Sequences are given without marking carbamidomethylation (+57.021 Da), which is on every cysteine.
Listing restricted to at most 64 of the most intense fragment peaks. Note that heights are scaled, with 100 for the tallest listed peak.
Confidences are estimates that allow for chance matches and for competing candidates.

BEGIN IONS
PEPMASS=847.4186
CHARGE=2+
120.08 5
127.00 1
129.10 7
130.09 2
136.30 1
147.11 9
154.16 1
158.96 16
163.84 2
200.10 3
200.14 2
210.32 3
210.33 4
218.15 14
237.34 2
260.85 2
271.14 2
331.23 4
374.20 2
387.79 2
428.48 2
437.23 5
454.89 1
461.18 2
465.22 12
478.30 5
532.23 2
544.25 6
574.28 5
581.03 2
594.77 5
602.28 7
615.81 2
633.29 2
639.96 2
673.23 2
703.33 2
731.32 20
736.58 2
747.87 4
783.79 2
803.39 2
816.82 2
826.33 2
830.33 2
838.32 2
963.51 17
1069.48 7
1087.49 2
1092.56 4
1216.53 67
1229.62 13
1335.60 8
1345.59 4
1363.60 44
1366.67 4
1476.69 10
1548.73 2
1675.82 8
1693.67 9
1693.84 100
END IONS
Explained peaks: 147.11 y1 +K | 218.15 y2 +A | 331.23 y3 +I | 478.30 y4 +F | 963.51 y9 | 1092.56 y10 +E | 1229.62 y11 +H | 1366.67 y12 +H | 747.87 y14^2+ +AG | 200.10 b2 +AQ | 271.14 b3 +A | 465.22 b5 +GH | 602.28 b6 +H | 731.32 b7 +E | 1087.49 b11 | 544.25 b11^2+ | 1216.53 b12 +E | 1363.60 b13 +F | 1476.69 b14 +I | 129.10 y1-18 | 130.09 y1-17 | 200.14 y2-18 | 803.39 y15-17^2+ | 1069.48 b11-18 | 1345.59 b13-18 | 437.23 a5 | 574.28 a6 | 703.33 a7 | 1335.60 a13 | 1693.84 precursor | 633.29 internal PTSAEF | 120.08 immonium F
Candidates, best first:
1. AQAGHHEPTSAEFIAK, probability 99%
Mods: none | Molecular formula: C74H112N22O24 | Monoisotopic mass: 1692.8220 Da | Intensity explained: 83% | Observed mass: 1692.823 Da | Order not shown by the fragments: A1-Q2, P8-A11

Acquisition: Source species: Nitrososphaera viennensis EN76. Proteolysis was carried out with trypsin. Instrument used: Q Exactive HF. Peaks come from MaxQuant's processed lists, in which most multiply charged fragments are given as 1+.